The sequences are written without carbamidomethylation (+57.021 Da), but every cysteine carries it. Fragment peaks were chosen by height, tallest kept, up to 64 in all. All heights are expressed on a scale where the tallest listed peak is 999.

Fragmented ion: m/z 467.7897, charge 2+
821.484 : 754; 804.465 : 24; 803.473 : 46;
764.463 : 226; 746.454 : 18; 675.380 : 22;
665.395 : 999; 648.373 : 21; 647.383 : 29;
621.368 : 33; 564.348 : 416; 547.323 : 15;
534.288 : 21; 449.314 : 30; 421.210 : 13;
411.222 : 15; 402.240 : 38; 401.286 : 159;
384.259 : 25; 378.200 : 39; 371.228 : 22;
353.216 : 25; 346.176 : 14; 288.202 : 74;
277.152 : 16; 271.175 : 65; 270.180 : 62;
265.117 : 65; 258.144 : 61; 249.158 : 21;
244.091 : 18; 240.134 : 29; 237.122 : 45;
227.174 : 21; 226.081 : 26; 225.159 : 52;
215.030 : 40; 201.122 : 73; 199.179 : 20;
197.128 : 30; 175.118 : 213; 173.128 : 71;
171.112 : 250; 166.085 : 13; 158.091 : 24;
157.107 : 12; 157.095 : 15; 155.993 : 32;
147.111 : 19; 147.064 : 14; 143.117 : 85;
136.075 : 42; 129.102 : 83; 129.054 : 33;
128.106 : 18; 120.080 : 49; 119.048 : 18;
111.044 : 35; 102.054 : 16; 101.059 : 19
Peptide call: LGVTYILR (confident)
Formula: C44H75N11O11; Mass error: +0.1 ppm; Intensity explained: 88%; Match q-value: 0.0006; Source protein: Probable plasma membrane ATPase (patB, P54679); Protein positions: 992-999; Organism: Dictyostelium discoideum; Neutral mass: 933.565 Da
Matched peaks:
y5	665.395
y7	821.484
y4	564.348
b2	171.112
y6	764.463
y1	175.118
y3	401.286
a2	143.117
internal-GV-CO	129.102
y2	288.202
internal-VT	201.122
internal-VT-CO	173.128
internal-TY	265.117
y2-NH3	271.175
b3	270.180
internal-GVT	258.144
y7-H2O	803.473
internal-TY-CO	237.122
immonium Y	136.075
internal-TYI	378.200
y7-H2O 2+	402.240
internal-GVT-H2O	240.134
y3-NH3	384.259
b4-H2O	353.216
y7-NH3	804.465
y1-NH3	158.091
b4	371.228
internal-YI-CO	249.158
y5-NH3	648.373
internal-IL	227.174
b5	534.288
internal-IL-CO	199.179
y6-H2O	746.454
internal-YI	277.152
internal-GV	157.095
y4-NH3	547.323
internal-GVTY	421.210
y1-H2O	157.107

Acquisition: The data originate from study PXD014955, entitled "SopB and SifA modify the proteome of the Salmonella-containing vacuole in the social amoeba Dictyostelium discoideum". Species listed for the study: Dictyostelium discoideum and Salmonella enterica subsp. enterica serovar Typhimurium str. 14028S. Experimental condition: fraction: gel slice 1. Digest: trypsin. Peptides were fragmented with HCD and the spectra were recorded on Q Exactive.